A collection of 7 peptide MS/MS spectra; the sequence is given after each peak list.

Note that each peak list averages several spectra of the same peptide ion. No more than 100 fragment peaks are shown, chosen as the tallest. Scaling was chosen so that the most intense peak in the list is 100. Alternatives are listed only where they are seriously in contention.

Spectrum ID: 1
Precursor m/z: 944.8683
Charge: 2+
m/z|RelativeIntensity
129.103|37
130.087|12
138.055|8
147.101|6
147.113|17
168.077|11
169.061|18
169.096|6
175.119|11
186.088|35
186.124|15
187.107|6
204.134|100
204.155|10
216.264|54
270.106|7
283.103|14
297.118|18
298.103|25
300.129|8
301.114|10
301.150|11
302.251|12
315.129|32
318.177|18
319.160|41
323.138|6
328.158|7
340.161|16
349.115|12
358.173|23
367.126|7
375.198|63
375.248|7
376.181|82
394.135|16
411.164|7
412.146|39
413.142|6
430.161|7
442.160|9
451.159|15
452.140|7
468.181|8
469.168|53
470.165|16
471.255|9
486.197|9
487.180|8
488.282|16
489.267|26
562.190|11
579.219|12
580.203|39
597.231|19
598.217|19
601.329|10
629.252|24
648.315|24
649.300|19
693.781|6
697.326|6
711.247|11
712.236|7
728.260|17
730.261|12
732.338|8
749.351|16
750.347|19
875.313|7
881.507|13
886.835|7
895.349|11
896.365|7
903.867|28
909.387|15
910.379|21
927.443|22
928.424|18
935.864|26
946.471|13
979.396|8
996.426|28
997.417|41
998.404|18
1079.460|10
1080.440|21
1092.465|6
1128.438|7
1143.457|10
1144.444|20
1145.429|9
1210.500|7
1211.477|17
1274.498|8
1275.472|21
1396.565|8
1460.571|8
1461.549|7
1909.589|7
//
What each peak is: 147.113 is y1, 204.134 is y2, 319.160 is y3, 376.181 is y4, 489.267 is y5, 649.300 is y6, 750.347 is y7, 910.379 is y8, 997.417 is y9, 1144.444 is y10, 1275.472 is y11, 1460.571 is y13, 186.088 is b2, 315.129 is b3, 486.197 is b5, 129.103 is y1-H2O, 130.087 is y1-NH3, 186.124 is y2-H2O, 187.107 is y2-NH3, 301.150 is y3-H2O, 358.173 is y4-H2O, 732.338 is y7-H2O, 1080.440 is y10-CH4SO, 1211.477 is y11-CH4SO, 1396.565 is y13-CH4SO, 168.077 is b2-H2O, 169.061 is b2-NH3, 297.118 is b3-H2O, 298.103 is b3-NH3, 411.164 is b4-H2O, 412.146 is b4-NH3, 468.181 is b5-H2O, 469.168 is b5-NH3, 597.231 is b6-NH3, 728.260 is b7-NH3, 875.313 is b8-NH3, 935.864 is prec-H2O^2, 283.103 is internal GEN-H2O, 300.129 is internal NGQ, 301.114 is internal GEN, 349.115 is internal SC[+57.0215]T, 470.165 is b5-NH3 isotope, 998.404 is y9 isotope, 1145.429 is y10 isotope
Candidate peptides:
1. QGENGQMM[+15.9949]SC[+57.0215]TC[+57.0215]LGN[+0.9840]GK, 0.85
2. QGEN[+0.9840]GQMM[+15.9949]SC[+57.0215]TC[+57.0215]LGNGK, 0.15
Molecular formula: C70H117N23O30S4

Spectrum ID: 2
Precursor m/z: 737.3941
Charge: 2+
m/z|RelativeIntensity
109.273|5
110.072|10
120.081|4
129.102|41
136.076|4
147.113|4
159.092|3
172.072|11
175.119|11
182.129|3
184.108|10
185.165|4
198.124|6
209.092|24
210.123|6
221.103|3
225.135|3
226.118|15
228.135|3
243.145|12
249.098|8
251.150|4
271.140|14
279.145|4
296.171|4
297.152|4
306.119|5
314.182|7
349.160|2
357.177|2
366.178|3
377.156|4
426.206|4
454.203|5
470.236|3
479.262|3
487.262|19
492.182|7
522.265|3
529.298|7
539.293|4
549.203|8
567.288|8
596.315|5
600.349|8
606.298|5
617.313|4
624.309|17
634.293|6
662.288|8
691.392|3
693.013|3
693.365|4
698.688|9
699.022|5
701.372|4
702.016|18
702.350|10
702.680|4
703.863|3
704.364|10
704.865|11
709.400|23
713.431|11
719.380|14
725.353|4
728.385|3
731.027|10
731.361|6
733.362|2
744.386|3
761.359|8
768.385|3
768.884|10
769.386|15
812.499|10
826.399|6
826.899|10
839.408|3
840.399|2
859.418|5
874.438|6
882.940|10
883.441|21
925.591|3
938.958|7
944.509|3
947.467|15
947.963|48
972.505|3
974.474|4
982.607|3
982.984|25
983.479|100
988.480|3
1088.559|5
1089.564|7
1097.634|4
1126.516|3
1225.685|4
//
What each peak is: 175.119 is y1, 487.262 is y4, 600.349 is y5, 713.431 is y6, 812.499 is y7, 925.591 is y8, 982.607 is y9, 1097.634 is y10, 1225.685 is y12, 249.098 is b2, 306.119 is b3, 377.156 is b4, 492.182 is b5, 549.203 is b6, 662.288 is b7, 761.359 is b8, 874.438 is b9, 470.236 is y4-NH3, 221.103 is a2, 349.160 is a4, 634.293 is a7, 733.362 is a8, 728.385 is prec-H2O^2, 110.072 is H immonium
Candidate peptides:
1. Q[-17.0265]HGADGLVLLPNTR, 0.99
Molecular formula: C64H104N20O20 | Protein: Protein FixB (fixB, P31574) | Species: Escherichia coli

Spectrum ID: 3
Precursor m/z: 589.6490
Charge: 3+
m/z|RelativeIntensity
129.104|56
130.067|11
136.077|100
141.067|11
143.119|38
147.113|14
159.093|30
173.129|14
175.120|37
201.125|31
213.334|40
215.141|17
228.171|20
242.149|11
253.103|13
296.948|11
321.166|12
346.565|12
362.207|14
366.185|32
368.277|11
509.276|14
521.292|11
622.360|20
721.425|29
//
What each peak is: 147.113 is y1, 362.207 is y4, 509.276 is y5, 622.360 is y6, 721.425 is y7, 242.149 is b2, 129.104 is y1-H2O, 201.125 is y2-NH3, 136.077 is Y immonium
Candidate peptides:
1. QLIDEGYQVVLFGSAK, 0.90
Molecular formula: C81H127N19O25 | Protein: Lipopolysaccharide heptosyltransferase 2 (waaF, P37692) | Species: Escherichia coli

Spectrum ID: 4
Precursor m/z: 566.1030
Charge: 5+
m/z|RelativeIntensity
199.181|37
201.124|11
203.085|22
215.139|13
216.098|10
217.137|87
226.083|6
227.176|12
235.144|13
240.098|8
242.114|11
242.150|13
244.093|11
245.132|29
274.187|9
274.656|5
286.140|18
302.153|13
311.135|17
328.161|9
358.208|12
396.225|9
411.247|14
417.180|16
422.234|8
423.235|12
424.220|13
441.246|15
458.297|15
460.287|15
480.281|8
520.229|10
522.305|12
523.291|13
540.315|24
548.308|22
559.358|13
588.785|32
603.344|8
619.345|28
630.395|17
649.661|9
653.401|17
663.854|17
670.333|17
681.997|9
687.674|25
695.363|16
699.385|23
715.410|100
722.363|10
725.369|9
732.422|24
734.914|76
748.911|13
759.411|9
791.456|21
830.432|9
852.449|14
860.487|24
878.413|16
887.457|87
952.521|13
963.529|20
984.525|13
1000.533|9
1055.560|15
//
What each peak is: 274.187 is y2, 411.247 is y3, 548.308 is y4, 274.656 is y4^2, 619.345 is y5, 732.422 is y6, 860.487 is y7, 480.281 is y8^2, 695.363 is y12^2, 759.411 is y13^2, 649.661 is y17^3, 687.674 is y18^3, 725.369 is y19^3, 328.161 is b3, 441.246 is b4, 540.315 is b5, 653.401 is b6, 358.208 is y6-NH3^2, 422.234 is y7-NH3^2, 240.098 is b2-NH3, 311.135 is b3-NH3, 423.235 is b4-H2O, 424.220 is b4-NH3, 522.305 is b5-H2O, 523.291 is b5-NH3
Candidate peptides:
1. QQALVLINEDNAKSEDVVQLAHHVR, 0.99
Molecular formula: C121H200N38O40 | Protein: UDP-N-acetylenolpyruvoylglucosamine reductase (murB, P08373) | Species: Escherichia coli

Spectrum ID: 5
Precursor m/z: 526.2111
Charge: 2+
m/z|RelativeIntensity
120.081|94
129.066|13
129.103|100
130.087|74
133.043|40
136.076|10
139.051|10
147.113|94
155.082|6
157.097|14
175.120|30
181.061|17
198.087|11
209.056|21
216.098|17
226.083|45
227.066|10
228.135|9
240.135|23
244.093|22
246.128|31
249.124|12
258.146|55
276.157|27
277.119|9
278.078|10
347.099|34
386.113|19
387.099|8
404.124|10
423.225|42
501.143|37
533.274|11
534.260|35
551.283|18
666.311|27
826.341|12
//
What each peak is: 147.113 is y1, 276.157 is y2, 423.225 is y3, 551.283 is y4, 666.311 is y5, 826.341 is y6, 226.083 is b2, 386.113 is b3, 501.143 is b4, 129.103 is y1-H2O, 130.087 is y1-NH3, 258.146 is y2-H2O, 533.274 is y4-H2O, 534.260 is y4-NH3, 209.056 is b2-NH3, 198.087 is a2, 216.098 is internal DQ-CO, 244.093 is internal DQ, 249.124 is internal FE-CO, 277.119 is internal FE, 404.124 is internal C[+57.0215]DQ, 120.081 is F immonium, 133.043 is C(cam) immonium
Candidate peptides:
1. Q[-17.0265]NC[+57.0215]DQFEK, 0.99
Molecular formula: C43H62N12O17S

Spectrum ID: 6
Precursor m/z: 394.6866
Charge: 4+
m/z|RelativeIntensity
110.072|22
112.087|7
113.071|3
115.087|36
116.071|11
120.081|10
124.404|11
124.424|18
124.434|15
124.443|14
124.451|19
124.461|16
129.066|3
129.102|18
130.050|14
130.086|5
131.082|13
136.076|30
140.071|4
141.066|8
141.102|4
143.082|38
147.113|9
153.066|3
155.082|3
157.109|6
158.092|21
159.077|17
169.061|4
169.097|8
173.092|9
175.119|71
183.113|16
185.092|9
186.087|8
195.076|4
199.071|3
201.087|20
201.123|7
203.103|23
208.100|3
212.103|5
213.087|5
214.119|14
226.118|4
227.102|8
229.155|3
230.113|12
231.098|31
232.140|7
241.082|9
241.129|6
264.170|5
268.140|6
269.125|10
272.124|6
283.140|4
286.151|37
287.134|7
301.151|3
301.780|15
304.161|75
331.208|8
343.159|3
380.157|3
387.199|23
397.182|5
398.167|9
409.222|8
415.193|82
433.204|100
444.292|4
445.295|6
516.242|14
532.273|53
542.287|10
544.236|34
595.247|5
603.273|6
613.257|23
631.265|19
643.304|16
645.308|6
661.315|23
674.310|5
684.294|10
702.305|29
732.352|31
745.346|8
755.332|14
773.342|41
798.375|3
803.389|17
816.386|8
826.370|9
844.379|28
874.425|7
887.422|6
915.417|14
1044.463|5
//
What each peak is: 175.119 is y1, 304.161 is y2, 433.204 is y3, 532.273 is y4, 661.315 is y5, 732.352 is y6, 803.389 is y7, 874.425 is y8, 286.151 is b2, 415.193 is b3, 208.100 is b3^2, 544.236 is b4, 631.265 is b5, 702.305 is b6, 773.342 is b7, 844.379 is b8, 915.417 is b9, 1044.463 is b10, 157.109 is y1-H2O, 158.092 is y1-NH3, 287.134 is y2-NH3, 643.304 is y5-H2O, 268.140 is b2-H2O, 269.125 is b2-NH3, 397.182 is b3-H2O, 398.167 is b3-NH3, 613.257 is b5-H2O, 684.294 is b6-H2O, 755.332 is b7-H2O, 826.370 is b8-H2O, 387.199 is a3, 516.242 is a4, 603.273 is a5, 674.310 is a6, 745.346 is a7, 816.386 is a8, 887.422 is a9, 115.087 is internal AA-CO, 131.082 is internal SA-CO, 141.066 is internal SA-H2O, 143.082 is internal AA, 159.077 is internal SA, 173.092 is internal AE-CO, 201.087 is internal AE, 212.103 is internal SAA-H2O, 214.119 is internal AAA, 230.113 is internal SAA, 272.124 is internal AAE, 301.151 is internal SAAA, 343.159 is internal AAAE, 112.087 is R-NH3 immonium
Candidate peptides:
1. REEESAAAAEVEER, 0.99
Molecular formula: C62H102N20O28 | Protein: DNA-binding protein H-NS (hns, P0ACF8) | Species: Escherichia coli

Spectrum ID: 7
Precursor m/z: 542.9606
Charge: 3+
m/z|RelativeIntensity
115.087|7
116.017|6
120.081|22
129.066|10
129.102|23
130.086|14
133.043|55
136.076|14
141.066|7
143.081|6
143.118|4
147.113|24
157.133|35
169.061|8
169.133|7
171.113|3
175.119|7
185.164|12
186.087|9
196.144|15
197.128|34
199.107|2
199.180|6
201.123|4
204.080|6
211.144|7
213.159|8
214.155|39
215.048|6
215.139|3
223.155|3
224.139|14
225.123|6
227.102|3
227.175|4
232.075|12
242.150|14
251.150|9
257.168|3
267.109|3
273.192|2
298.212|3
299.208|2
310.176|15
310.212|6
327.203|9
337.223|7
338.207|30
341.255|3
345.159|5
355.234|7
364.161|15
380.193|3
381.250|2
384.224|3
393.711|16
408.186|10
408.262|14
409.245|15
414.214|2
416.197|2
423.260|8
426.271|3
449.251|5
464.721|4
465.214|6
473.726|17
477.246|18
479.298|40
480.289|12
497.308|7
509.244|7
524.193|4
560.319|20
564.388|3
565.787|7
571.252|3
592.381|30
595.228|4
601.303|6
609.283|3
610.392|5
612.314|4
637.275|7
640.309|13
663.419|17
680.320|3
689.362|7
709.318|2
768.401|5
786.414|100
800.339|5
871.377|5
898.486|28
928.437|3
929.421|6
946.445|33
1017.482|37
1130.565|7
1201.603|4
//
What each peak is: 147.113 is y1, 310.176 is y2, 423.260 is y3, 560.319 is y4, 689.362 is y5, 786.414 is y6, 393.711 is y6^2, 946.445 is y7, 473.726 is y7^2, 1017.482 is y8, 509.244 is y8^2, 1130.565 is y9, 565.787 is y9^2, 1201.603 is y10, 601.303 is y10^2, 242.150 is b2, 355.234 is b3, 426.271 is b4, 497.308 is b5, 610.392 is b6, 129.102 is y1-H2O, 130.086 is y1-NH3, 768.401 is y6-H2O, 928.437 is y7-H2O, 929.421 is y7-NH3, 464.721 is y7-H2O^2, 465.214 is y7-NH3^2, 224.139 is b2-H2O, 225.123 is b2-NH3, 337.223 is b3-H2O, 338.207 is b3-NH3, 408.262 is b4-H2O, 409.245 is b4-NH3, 479.298 is b5-H2O, 592.381 is b6-H2O, 663.419 is b7-H2O, 214.155 is a2, 115.087 is internal AA-CO, 143.081 is internal AA, 199.107 is internal PE-CO, 199.180 is internal LL-CO, 204.080 is internal AC[+57.0215]-CO, 223.155 is internal HL-CO, 227.102 is internal PE, 227.175 is internal LL, 232.075 is internal AC[+57.0215], 251.150 is internal HL, 267.109 is internal EH, 298.212 is internal LLA, 327.203 is internal AALA, 345.159 is internal LAC[+57.0215], 364.161 is internal PEH, 380.193 is internal EHL, 414.214 is internal HLY, 416.197 is internal ALAC[+57.0215], 477.246 is internal PEHL, 524.193 is internal C[+57.0215]PEH, 640.309 is internal PEHLY, 133.043 is C(cam) immonium, 136.076 is Y immonium
Candidate peptides:
1. QLLAALAC[+57.0215]PEHLYK, 0.99
Molecular formula: C74H119N19O20S | Protein: NH(3)-dependent NAD(+) synthetase (nadE, P18843) | Species: Escherichia coli

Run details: The sample is from Escherichia coli. MS2 fragmentation method: HCD.